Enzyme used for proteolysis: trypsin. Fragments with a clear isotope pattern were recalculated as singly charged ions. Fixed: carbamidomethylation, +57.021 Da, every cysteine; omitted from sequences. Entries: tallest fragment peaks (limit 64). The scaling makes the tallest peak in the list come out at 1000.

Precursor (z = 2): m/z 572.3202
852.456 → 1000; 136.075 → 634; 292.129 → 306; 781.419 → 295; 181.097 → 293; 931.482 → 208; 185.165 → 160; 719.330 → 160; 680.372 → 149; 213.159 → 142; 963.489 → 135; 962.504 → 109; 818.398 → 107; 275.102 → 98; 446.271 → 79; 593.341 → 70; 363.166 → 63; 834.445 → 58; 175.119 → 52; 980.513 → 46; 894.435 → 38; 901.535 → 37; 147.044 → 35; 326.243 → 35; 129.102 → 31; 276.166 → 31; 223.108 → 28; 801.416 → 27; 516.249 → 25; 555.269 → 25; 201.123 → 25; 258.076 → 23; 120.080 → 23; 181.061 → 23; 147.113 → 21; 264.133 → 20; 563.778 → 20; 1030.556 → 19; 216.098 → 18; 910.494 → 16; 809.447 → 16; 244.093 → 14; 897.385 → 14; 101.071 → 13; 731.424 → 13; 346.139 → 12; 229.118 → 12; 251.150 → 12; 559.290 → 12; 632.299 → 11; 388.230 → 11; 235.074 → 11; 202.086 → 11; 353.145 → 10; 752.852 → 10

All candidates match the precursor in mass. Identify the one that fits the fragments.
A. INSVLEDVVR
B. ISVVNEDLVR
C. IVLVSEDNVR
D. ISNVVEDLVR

The answer is IVLVSEDNVR, option C. Matches (b and y ions) = 2 for A, 3 for B, 9 for C and 3 for D.

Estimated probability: 99%
Assigned peaks: y1 (175.119); a2 (185.165); b2 (213.159); b3 (326.243); y3 (388.230); y5 (632.299); y6 (719.330); y7 (818.398); y8 (931.482); y9 (1030.556)